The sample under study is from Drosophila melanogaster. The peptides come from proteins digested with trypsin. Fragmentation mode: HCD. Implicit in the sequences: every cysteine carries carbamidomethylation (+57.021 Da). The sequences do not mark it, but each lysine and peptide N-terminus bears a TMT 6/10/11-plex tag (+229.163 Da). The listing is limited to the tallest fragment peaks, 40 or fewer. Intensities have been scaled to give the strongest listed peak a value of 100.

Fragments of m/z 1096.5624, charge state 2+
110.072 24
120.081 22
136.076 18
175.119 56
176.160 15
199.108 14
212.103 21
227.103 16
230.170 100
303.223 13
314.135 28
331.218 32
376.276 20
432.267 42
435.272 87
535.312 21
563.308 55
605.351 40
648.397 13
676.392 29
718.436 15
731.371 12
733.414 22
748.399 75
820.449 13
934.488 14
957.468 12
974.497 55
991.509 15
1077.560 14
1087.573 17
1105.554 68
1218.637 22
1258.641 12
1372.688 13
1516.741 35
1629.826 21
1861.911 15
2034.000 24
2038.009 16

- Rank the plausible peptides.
  TTMLGSNGNIPEPTDLFR
Certainty: near certain

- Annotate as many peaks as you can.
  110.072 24 unassigned
120.081 22 imm. F
136.076 18 unassigned
175.119 56 y1
176.160 15 unassigned
199.108 14 int PT
212.103 21 unassigned
227.103 16 int PE
230.170 100 tag ion
303.223 13 a1
314.135 28 int PTD
331.218 32 b1
376.276 20 unassigned
432.267 42 b2
435.272 87 y3
535.312 21 a3
563.308 55 b3
605.351 40 unassigned
648.397 13 a4
676.392 29 b4
718.436 15 unassigned
731.371 12 y6-NH3
733.414 22 b5
748.399 75 y6
820.449 13 b6
934.488 14 b7
957.468 12 y8-NH3
974.497 55 y8
991.509 15 b8
1077.560 14 a9
1087.573 17 y9
1105.554 68 b9
1218.637 22 b10
1258.641 12 y11
1372.688 13 y12
1516.741 35 y14
1629.826 21 y15
1861.911 15 y17
2034.000 24 unassigned
2038.009 16 unassigned

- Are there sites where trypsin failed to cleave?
  There are none.

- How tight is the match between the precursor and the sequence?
  The expected m/z is 1096.5646, making the error -2.0 ppm.

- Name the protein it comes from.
  NAD kinase 2, mitochondrial (Nadk2, A0A0B4KEG0), residues 189 to 206.